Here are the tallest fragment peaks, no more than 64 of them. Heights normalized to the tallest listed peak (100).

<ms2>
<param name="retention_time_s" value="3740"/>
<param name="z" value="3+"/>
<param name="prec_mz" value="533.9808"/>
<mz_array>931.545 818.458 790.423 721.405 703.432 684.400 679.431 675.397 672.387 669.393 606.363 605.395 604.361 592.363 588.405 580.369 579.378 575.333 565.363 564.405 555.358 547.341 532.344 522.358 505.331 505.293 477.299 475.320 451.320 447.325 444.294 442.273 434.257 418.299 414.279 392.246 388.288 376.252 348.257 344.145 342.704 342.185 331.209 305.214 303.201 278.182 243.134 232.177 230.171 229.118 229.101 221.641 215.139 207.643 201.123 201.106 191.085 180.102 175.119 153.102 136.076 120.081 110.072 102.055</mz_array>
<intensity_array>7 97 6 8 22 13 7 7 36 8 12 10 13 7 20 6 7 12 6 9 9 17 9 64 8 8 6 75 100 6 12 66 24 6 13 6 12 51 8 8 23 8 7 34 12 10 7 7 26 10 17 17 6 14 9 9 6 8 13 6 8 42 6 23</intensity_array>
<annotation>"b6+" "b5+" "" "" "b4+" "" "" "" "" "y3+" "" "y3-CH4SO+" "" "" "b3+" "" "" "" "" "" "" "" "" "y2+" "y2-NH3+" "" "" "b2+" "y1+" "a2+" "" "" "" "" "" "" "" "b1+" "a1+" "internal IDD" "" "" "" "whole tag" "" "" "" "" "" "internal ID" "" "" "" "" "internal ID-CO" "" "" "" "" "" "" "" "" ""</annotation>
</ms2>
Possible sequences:
#1 (tmtpro)-AVIDDLM(ox)AK(tmtpro) (confidence 99%)
Modifications: a TMTpro tag on the N-terminus, oxidation on M7 and a TMTpro tag on K9
Calculated monoisotopic mass: 1598.9199 Da
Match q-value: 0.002
Order taken from the database: none
Probably co-isolated: (tmtpro)-HLELEPMIVGR, 3+, precursor 533.31. Ions: y1+ = 175.119, y3+ = 331.209, y4+ = 444.294, b2+ = 555.358, y5+ = 575.333, y6+ = 672.387, b3+ = 684.400

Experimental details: Taxonomy: Arabidopsis thaliana. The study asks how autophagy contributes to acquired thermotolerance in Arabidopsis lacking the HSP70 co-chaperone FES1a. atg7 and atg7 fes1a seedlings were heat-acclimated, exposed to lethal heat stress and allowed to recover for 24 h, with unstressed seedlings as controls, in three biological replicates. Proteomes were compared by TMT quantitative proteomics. Experimental condition: material: seedlings; medium: MS solid medium. Digestion of the proteins employed trypsin. Recorded with HCD fragmentation (instrument: Q Exactive HF).